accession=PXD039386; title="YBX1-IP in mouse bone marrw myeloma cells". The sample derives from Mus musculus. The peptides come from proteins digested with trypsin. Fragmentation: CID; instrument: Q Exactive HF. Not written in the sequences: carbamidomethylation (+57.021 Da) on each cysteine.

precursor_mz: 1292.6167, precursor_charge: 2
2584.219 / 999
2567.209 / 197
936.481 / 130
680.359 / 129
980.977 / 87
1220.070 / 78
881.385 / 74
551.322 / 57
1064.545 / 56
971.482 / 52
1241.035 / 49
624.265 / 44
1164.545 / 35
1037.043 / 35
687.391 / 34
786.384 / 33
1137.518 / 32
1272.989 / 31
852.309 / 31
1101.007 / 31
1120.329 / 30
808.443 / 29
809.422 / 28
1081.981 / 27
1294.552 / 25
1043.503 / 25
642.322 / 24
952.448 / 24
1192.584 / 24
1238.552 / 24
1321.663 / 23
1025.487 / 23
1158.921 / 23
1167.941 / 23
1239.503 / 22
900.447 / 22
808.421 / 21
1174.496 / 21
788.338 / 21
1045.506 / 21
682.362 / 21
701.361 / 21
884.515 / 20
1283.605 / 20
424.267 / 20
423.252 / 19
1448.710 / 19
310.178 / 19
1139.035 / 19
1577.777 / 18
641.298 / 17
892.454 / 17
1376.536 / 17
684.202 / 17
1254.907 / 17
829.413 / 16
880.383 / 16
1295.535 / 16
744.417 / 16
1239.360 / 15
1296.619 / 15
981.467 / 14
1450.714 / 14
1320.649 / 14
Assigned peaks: 310.18 = y(2), 551.32 = y(4), 624.27 = b(5), 680.36 = y(5), 808.42 = y(6), 880.38 = b(7), 936.48 = y(7), 980.98 = y(15)++, 1064.55 = y(8), 1164.55 = y(18)-NH3++, 1192.58 = y(9), 1283.61 = precursor-H2O++, 1320.65 = y(10), 1448.71 = y(11), 2584.22 = precursor
Sequence: [Gln->pyro-Glu]-QQQQQQQQQQQQQQQEQLYK
ID confidence: 0.99
PTMs: cyclisation to pyroglutamate on the N-terminus
Chemical formula: C106H166N36O40
Monoisotopic mass: 2583.2062 Da
Mass error: +4.9 ppm
Matched intensity: 54%
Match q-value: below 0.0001
Protein match: Protein PRRC2B (Prrc2b, Q7TPM1)
Protein's organism: Mus musculus
Observed mass: 2583.219 Da
Stretches of unproven order: Q1-Q5, Q17-L18, Y19-K20